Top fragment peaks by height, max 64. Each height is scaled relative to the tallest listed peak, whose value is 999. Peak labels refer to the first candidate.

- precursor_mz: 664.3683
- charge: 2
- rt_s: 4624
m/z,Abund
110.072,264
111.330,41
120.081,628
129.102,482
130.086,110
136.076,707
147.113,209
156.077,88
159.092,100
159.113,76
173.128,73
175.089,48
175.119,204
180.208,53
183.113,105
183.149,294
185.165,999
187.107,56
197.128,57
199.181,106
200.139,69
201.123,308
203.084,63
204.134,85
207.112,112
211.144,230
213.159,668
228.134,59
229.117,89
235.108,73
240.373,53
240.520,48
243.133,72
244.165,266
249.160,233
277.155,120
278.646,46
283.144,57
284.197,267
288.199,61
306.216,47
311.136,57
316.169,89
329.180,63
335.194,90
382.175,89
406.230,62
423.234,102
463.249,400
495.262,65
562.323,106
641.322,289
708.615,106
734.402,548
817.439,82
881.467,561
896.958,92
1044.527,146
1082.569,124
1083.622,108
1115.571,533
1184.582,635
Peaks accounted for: 147.11 -> y1, 335.19 -> y3, 406.23 -> y4, 463.25 -> y5, 562.32 -> y6, 734.40 -> y8, 881.47 -> y9, 1044.53 -> y10, 1115.57 -> y11, 213.16 -> b2, 284.20 -> b3, 129.10 -> y1-H2O, 130.09 -> y1-NH3, 185.17 -> a2, 173.13 -> int TV-CO, 183.11 -> int TV-H2O, 201.12 -> int TV, 207.11 -> int AY-CO, 228.13 -> int VGA, 235.11 -> int AY, 283.14 -> int YF-CO, 311.14 -> int YF, 329.18 -> int ATVG, 382.18 -> int AYF, 495.26 -> int IAYF, 120.08 -> imm. F, 136.08 -> imm. Y
Proposed sequence: VIAYFATVGASTK, probability 0.99
Modified residues: none; Formula: C62H98N14O18; Theoretical neutral mass: 1326.7184 Da; Error: +2.8 ppm; Explained intensity: 63%; Protein match: Myosin heavy chain, muscle isoform X13 (LOC409843, A0A7M7IMM0); Species: Apis mellifera; Order not shown by the fragments: V1-I2, A6-T7, S11-T12

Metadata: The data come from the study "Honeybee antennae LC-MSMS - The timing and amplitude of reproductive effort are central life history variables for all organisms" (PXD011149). This sample is of Apis mellifera origin. Protease for the digest: trypsin. Measurements were performed with Q Exactive as the instrument.